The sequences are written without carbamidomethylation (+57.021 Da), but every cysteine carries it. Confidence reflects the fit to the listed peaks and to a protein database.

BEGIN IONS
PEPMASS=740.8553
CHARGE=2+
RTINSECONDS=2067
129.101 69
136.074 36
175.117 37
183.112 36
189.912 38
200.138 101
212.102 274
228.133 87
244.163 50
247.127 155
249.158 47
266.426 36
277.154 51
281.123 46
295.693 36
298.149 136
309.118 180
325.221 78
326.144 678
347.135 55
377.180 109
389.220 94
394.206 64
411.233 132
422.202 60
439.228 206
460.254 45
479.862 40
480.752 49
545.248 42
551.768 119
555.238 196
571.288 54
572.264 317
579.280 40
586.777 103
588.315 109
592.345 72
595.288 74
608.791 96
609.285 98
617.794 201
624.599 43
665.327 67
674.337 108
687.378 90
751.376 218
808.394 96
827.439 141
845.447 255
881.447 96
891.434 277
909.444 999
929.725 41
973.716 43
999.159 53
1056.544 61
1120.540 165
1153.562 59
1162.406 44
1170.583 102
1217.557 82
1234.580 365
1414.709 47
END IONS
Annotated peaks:
247.127 → y2
572.264 → y5
389.220 → b3
460.254 → b4
588.315 → b5
751.376 → b6
808.394 → b7
909.444 → b8
1120.540 → b10
1234.580 → b11
617.794 → b11^2+
674.337 → b12^2+
555.238 → y5-17
325.221 → b3-64
571.288 → b5-17
687.378 → b6-64
845.447 → b8-64
891.434 → b8-18
1056.544 → b10-64
551.768 → b10-18^2+
1170.583 → b11-64
1217.557 → b11-17
608.791 → b11-18^2+
609.285 → b11-17^2+
665.327 → b12-18^2+
881.447 → a8
200.138 → int NI-28
212.102 → int PN
228.133 → int NI
326.144 → int PNN
347.135 → int M[Oxidation]AQ
439.228 → int PNNI
136.074 → immonium Y
Peptide: KLM[Oxidation]AQYGTPNNID
Probability: 99%
PTMs: oxidation on M3
Elemental formula: C63H101N17O22S
Precursor error: -4.5 ppm
Share of listed intensity explained: 75%
Backbone bonds with an ion: 9 of 12
Taxon: Mus musculus
Measured neutral mass: 1479.696 Da
Residues whose order the peaks leave open: K1-M3, P9-N10

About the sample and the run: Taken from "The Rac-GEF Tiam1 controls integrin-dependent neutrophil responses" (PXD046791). Organism(s): Mus musculus. Digestion was done with trypsin. Instrument = Orbitrap Fusion Lumos; fragmentation = HCD.